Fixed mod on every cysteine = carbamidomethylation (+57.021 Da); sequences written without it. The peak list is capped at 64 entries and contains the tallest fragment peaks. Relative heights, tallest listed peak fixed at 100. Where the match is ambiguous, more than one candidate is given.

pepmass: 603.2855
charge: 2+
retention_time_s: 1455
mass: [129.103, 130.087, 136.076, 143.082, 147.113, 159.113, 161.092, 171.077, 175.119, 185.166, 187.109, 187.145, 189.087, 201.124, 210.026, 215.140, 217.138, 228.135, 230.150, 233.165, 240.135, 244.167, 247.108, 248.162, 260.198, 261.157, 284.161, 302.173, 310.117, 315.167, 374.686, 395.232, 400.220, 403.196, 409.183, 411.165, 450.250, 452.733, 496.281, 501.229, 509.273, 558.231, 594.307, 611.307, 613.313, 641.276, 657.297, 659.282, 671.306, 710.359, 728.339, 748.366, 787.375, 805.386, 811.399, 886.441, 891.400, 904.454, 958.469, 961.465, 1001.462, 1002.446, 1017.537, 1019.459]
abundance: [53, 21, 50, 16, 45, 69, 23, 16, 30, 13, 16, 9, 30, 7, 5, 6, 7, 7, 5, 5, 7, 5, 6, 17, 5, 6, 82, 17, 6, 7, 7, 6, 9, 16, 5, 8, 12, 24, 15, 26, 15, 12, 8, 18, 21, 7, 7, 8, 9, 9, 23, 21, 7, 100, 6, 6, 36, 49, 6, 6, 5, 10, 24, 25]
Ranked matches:
#1 SVQYDYFQR - high
Chemical formula: C55H76N14O17 | Precursor mass error: +4.3 ppm | Explained intensity: 29% | Bonds covered: 6 of 8 | Measured neutral mass: 1204.556 Da | Order not shown by the fragments: S1-V2, F7-Q8
Assignments: y(1) at 175.119 | y(3) at 450.250 | y(4) at 613.313 | y(5) at 728.339 | y(6) at 891.400 | y(7) at 1019.459 | b(2) at 187.109 | b(3) at 315.167 | y(7)-H2O at 1001.462 | y(7)-NH3 at 1002.446 | y(7)-H2O++ at 501.229 | a(2) at 159.113 | imm(Y) at 136.076
Likely also present: STLVGHDTFTK, charge 2, m/z 603.31; its peaks: y(1) at 147.113 | b(2) at 189.087 | y(2) at 248.162 | b(3) at 302.173 | y(3) at 395.232 | y(4) at 496.281 | y(5) at 611.307 | y(6) at 748.366 | y(7) at 805.386 | b(8) at 811.399 | y(8) at 904.454 | b(9) at 958.469 | y(9) at 1017.537

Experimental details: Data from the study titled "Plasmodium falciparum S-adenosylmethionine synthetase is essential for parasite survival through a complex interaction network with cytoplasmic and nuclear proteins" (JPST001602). Sample details: organism: Plasmodium falciparum; strain: NF54; extract: streptavidin pull-down of biotinylated proteins; method: nanoLC-MS/MS Orbitrap Exploris 480 DDA positive mode. The digesting enzyme was trypsin. Fragmentation = HCD.